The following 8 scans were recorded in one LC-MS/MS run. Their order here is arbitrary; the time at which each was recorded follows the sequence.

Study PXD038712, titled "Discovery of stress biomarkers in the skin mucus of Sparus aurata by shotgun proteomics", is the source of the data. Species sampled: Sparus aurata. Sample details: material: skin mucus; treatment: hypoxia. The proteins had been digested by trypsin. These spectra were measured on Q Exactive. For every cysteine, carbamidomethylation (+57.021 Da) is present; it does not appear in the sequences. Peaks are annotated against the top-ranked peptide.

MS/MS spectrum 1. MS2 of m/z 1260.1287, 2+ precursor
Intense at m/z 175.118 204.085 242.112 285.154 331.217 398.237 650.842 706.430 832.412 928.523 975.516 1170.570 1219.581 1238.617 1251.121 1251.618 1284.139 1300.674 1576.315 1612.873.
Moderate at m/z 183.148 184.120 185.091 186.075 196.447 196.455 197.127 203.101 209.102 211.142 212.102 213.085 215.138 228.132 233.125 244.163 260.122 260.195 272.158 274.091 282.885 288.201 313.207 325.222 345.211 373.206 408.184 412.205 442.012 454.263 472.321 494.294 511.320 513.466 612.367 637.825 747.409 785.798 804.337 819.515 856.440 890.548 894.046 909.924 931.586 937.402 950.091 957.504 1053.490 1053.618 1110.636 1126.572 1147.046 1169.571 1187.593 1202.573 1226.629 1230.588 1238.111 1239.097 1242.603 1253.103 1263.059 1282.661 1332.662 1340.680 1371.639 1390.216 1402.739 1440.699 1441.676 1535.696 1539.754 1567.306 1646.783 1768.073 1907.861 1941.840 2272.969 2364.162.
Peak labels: 175.118 is y1 +R, 331.217 is y2 +R, 747.409 is y6, 975.516 is y8 +VE, 1187.593 is y10 +PD, 1300.674 is y11 +I, 650.842 is y11++, 832.412 is y14++ +FTD, 285.154 is b3 +NGI, 398.237 is b4 +L, 511.320 is b5 +L, 612.367 is b6 +T, 856.440 is b8 +ED, 1219.581 is b11 +FTD, 1332.662 is b12 +I, 313.207 is y2-H2O, 957.504 is y8-H2O, 1170.570 is y10-NH3, 1282.661 is y11-H2O, 1646.783 is y14-NH3, 494.294 is b5-NH3, 1251.121 is precursor-H2O++, 1251.618 is precursor-NH3++, 183.148 is int IP-CO, 185.091 is int PD-CO, 197.127 is int LT-H2O, 211.142 is int IP, 213.085 is int PD, 215.138 is int LT
Interpretation: NGILLTEDFTDIPDVETVTDRR
Probability: 99%
Other candidates: none in contention
RT (min): 139.9

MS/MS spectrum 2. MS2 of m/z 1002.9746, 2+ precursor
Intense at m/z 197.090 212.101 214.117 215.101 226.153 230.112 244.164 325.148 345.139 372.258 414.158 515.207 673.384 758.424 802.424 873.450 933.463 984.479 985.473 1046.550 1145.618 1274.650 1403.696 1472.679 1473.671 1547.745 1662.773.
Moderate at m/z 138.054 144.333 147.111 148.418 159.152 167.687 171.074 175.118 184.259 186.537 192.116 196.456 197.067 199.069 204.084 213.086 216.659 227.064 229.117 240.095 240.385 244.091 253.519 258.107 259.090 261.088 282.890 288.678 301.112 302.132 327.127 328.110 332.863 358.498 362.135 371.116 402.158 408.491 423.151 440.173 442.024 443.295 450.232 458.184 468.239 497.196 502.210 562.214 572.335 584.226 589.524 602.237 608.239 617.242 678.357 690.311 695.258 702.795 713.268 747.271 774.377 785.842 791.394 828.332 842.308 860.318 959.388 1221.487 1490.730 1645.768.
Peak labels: 147.111 is y1 +K, 244.164 is y2 +P, 372.258 is y3 +K, 443.295 is y4 +A, 572.335 is y5 +E, 673.384 is y6 +T, 802.424 is y7 +E, 933.463 is y8 +M, 1046.550 is y9 +I, 1145.618 is y10 +V, 1274.650 is y11 +E, 1403.696 is y12 +E, 1490.730 is y13 +S, 1547.745 is y14 +G, 774.377 is y14++, 1662.773 is y15 +D, 215.101 is b2 +[Acetyl]-AT, 458.184 is b4 +QD, 515.207 is b5 +G, 602.237 is b6 +S, 860.318 is b8 +EE, 959.388 is b9 +V, 226.153 is y2-H2O, 197.090 is b2-H2O, 325.148 is b3-H2O, 440.173 is b4-H2O, 497.196 is b5-H2O, 584.226 is b6-H2O, 713.268 is b7-H2O, 842.308 is b8-H2O, 212.101 is int TQ-H2O, 229.117 is int EV, 230.112 is int TQ, 244.091 is int QD, 259.090 is int EE, 261.088 is int ME, 301.112 is int QDG, 302.132 is int TEA, 327.127 is int TQD-H2O, 345.139 is int TQD, 362.135 is int MET, 402.158 is int TQDG
Interpretation: [Acetyl]-ATQDGSEEVIMETEAKPK
Probability: 99%
Other candidates: none in contention
RT (min): 74.2

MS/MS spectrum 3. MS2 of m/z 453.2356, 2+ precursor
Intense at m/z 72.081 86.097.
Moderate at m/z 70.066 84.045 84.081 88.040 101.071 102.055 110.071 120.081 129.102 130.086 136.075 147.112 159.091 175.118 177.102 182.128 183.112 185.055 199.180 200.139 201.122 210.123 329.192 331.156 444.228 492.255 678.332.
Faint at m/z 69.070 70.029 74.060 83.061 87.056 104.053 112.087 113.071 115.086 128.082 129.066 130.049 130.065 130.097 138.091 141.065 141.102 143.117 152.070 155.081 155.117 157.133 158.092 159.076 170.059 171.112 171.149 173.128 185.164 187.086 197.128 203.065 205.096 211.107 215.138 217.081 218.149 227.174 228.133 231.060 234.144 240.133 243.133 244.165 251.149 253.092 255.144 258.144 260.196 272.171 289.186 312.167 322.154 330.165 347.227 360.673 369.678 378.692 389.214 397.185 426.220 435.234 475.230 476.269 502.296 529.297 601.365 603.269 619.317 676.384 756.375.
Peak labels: 175.118 is y1 +R, 272.171 is y2 +P, 329.192 is y3 +G, 492.255 is y4 +Y, 678.332 is y5 +W, 228.133 is b2 +QV, 158.092 is y1-NH3, 255.144 is y2-NH3, 312.167 is y3-NH3, 475.230 is y4-NH3, 331.156 is y5-NH3++, 210.123 is b2-H2O, 211.107 is b2-NH3, 397.185 is b3-NH3, 101.071 is a1, 200.139 is a2, 444.228 is precursor-H2O++, 70.066 is P immonium, 72.081 is V immonium, 84.045 is Q-NH3 immonium, 112.087 is R-NH3 immonium, 136.075 is Y immonium, 159.091 is W immonium
Interpretation: QVWYGPR
Probability: 99%
Other candidates: none in contention
RT (min): 48.1

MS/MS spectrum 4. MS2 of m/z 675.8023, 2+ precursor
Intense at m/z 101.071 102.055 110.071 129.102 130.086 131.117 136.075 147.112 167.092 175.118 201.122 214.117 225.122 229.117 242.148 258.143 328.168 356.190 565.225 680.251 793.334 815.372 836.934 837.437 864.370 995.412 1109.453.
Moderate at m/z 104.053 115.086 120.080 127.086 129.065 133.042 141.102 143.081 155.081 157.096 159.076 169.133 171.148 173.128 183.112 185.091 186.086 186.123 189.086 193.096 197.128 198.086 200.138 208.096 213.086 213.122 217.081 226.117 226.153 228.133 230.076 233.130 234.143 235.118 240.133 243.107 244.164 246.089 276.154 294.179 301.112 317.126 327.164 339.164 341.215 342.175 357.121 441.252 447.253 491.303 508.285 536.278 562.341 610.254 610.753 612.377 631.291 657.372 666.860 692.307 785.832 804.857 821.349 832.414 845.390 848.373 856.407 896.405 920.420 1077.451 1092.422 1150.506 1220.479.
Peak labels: 147.112 is y1 +K, 276.154 is y2 +E, 565.225 is y4 +CE, 680.251 is y5 +D, 793.334 is y6 +L, 864.370 is y7 +A, 995.412 is y8 +M, 1109.453 is y9 +N, 242.148 is b2 +IQ, 356.190 is b3 +N, 129.102 is y1-H2O, 130.086 is y1-NH3, 258.143 is y2-H2O, 1092.422 is y9-NH3, 1220.479 is y10-NH3, 610.254 is y10-H2O++, 225.122 is b2-NH3, 339.164 is b3-NH3, 317.126 is int NMA, 101.071 is Q immonium, 102.055 is E immonium, 104.053 is M immonium, 133.042 is C(cam) immonium, 610.753 is y10-H2O++ isotope
Interpretation: IQNMALDCEEK
Probability: 99%
Other candidates: none in contention
RT (min): 40.6

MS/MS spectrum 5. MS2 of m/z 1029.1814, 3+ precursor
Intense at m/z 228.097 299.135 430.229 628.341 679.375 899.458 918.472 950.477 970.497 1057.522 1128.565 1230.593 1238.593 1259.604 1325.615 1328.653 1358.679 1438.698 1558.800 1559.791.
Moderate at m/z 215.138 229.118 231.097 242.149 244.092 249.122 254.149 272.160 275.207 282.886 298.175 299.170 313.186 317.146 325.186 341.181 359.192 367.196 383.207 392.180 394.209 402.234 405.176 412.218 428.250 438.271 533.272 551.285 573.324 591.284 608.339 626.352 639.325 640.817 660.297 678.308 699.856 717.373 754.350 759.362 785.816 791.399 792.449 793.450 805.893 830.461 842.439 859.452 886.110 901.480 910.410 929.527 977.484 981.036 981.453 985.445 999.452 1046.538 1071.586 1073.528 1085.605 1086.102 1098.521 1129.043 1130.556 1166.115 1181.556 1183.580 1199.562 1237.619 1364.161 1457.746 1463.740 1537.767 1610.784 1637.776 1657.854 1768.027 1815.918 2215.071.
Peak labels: 275.207 is y2 +KK, 438.271 is y3 +Y, 679.375 is y6 +PGS, 842.439 is y7 +Y, 899.458 is y8 +G, 970.497 is y9 +A, 1057.522 is y10 +S, 1128.565 is y11 +A, 1259.604 is y12 +M, 1358.679 is y13 +V, 1457.746 is y14 +V, 1558.800 is y15 +T, 1657.854 is y16 +V, 1815.918 is y18 +SA, 1073.528 is y21++ +QDS, 1230.593 is y23++ +WQ, 1328.653 is y25++ +PV, 1364.161 is y26++ +A, 272.160 is b3 +LAS, 359.192 is b4 +S, 430.229 is b5 +A, 626.352 is b7 +PV, 1183.580 is b11, 1129.043 is y22-NH3++, 254.149 is b3-H2O, 341.181 is b4-H2O, 412.218 is b5-H2O, 608.339 is b7-H2O, 1610.784 is b16-H2O, 402.234 is a5, 244.092 is int QD, 317.146 is int ASSA, 383.207 is int PVW, 405.176 is int YPGS, 533.272 is int PGSYK, 639.325 is int PVWQQ, 754.350 is int PVWQQD, 1559.791 is y15 isotope
Interpretation: LASSAPVWQQDSSAVTVVMASAGYPGSYKK
Probability: 99%
Other candidates: none in contention
RT (min): 133.2

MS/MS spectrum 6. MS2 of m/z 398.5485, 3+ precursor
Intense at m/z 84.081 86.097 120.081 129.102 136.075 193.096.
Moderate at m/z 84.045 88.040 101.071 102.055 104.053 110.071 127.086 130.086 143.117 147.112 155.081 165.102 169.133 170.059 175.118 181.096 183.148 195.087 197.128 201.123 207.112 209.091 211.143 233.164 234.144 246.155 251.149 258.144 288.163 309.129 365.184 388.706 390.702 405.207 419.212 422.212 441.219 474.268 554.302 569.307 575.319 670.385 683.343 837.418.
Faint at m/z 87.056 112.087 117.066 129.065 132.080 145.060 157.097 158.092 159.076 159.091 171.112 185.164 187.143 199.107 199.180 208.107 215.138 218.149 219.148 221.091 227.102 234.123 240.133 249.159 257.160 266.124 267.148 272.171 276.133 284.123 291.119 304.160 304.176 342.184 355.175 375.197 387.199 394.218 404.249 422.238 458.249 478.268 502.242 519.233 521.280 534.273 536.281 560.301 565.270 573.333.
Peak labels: 175.118 is y1 +R, 304.160 is y2 +E, 441.219 is y3 +H, 554.302 is y4 +L, 683.343 is y5 +E, 390.702 is y6++ +P, 837.418 is y7 +G, 419.212 is y7++, 145.060 is b2 +SG, 258.144 is b3 +L, 158.092 is y1-NH3, 240.133 is b3-H2O, 117.066 is a2, 284.123 is int GPE, 84.045 is E-H2O immonium, 86.097 is L/I immonium, 102.055 is E immonium, 110.071 is H immonium, 112.087 is R-NH3 immonium
Interpretation: SGLVGPELHER
Probability: 99%
Other candidates: none in contention
RT (min): 39.0

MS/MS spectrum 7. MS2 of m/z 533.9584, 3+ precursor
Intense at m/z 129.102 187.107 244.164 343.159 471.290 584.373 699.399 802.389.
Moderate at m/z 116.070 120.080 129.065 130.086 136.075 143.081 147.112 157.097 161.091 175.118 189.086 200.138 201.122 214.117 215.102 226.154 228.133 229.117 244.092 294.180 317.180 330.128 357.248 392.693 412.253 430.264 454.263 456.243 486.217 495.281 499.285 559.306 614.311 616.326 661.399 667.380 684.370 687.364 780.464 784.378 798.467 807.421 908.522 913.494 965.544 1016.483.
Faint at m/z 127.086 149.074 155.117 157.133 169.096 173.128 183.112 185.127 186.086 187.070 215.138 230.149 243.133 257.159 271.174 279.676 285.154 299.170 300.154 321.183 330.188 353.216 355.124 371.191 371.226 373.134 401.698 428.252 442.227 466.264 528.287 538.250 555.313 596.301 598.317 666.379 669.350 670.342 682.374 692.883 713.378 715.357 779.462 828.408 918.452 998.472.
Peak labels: 147.112 is y1 +K, 244.164 is y2 +P, 357.248 is y3 +L, 471.290 is y4 +N, 584.373 is y5 +I, 699.399 is y6 +D, 798.467 is y7 +V, 913.494 is y8 +D, 189.086 is b2 +ST, 317.180 is b3 +K, 430.264 is b4 +L, 559.306 is b5 +E, 616.326 is b6 +G, 687.364 is b7 +A, 802.389 is b8 +D, 401.698 is b8++, 1016.483 is b10 +VD, 129.102 is y1-H2O, 130.086 is y1-NH3, 226.154 is y2-H2O, 454.263 is y4-NH3, 682.374 is y6-NH3, 780.464 is y7-H2O, 299.170 is b3-H2O, 300.154 is b3-NH3, 412.253 is b4-H2O, 598.317 is b6-H2O, 669.350 is b7-H2O, 670.342 is b7-NH3, 784.378 is b8-H2O, 392.693 is b8-H2O++, 442.227 is b9-H2O++, 998.472 is b10-H2O, 161.091 is a2, 129.065 is int GA, 187.070 is int EG, 187.107 is int DV-CO, 200.138 is int IN-CO, 201.122 is int DI-CO, 215.102 is int DV, 215.138 is int LE-CO, 228.133 is int IN, 229.117 is int DI, 230.149 is int TK, 243.133 is int LE, 244.092 is int GAD, 330.128 is int DVD, 343.159 is int DIN, 353.216 is int KLE-H2O, 371.191 is int LEGA, 371.226 is int KLE, 373.134 is int EGAD, 456.243 is int DINL
Interpretation: STKLEGADVDINLPK
Probability: 99%
Other candidates: none in contention
RT (min): 71.9

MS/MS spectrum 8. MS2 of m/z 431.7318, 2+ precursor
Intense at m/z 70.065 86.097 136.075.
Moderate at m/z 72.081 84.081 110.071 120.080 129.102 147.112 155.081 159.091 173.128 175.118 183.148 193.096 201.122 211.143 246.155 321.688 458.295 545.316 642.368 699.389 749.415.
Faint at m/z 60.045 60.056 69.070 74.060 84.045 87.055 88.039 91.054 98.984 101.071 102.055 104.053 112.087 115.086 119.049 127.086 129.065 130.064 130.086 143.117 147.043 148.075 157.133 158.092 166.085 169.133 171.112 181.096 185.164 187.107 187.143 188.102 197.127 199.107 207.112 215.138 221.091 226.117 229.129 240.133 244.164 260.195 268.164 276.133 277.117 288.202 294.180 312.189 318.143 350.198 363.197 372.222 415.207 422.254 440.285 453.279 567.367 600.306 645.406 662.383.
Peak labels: 175.118 is y1 +R, 246.155 is y2 +A, 545.316 is y4 +LW, 642.368 is y5 +P, 321.688 is y5++, 699.389 is y6 +G, 350.198 is y6++, 221.091 is b2 +YG, 318.143 is b3 +P, 158.092 is y1-NH3, 229.129 is y2-NH3, 415.207 is y3-NH3, 193.096 is a2, 127.086 is int GP-CO, 155.081 is int GP, 183.148 is int PL-CO, 211.143 is int PL, 268.164 is int GPL, 70.065 is P immonium, 86.097 is L/I immonium, 112.087 is R-NH3 immonium, 136.075 is Y immonium, 159.091 is W immonium
Interpretation: YGPLWAR
Probability: 98%
Other candidates: none in contention
RT (min): 70.4